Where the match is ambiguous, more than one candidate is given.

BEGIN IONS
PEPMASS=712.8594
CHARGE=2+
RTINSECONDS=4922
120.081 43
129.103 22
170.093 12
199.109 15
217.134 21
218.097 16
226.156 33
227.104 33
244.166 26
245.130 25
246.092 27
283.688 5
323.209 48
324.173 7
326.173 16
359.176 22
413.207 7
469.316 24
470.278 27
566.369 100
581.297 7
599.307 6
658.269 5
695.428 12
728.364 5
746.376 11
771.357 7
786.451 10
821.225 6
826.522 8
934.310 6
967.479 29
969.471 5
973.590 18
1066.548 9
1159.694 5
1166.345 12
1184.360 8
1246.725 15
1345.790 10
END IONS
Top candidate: NMIVPVLC(mmts)GASFK (prob. 90%)
Elemental formula: C63H105N15O16S3 | Calculated monoisotopic mass: 1423.7026 Da | Intensity explained: 25% | Backbone bonds with an ion: 5 of 12 | Measured neutral mass: 1423.704 Da | Residues the ladder does not order: N1-M2, P5-V6, C8-K13
Matched peaks: {"658.269": "y6", "771.357": "y7", "967.479": "y9", "1066.548": "y10", "246.092": "b2", "359.176": "b3", "129.103": "y1-H2O", "218.097": "a2", "120.081": "Imm-F"}

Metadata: Sample: Saccharomyces cerevisiae. Sample conditions: material: mitochondria; method: Orbitrap Exploris 480, DDA positive mode. Protein cleavage by trypsin.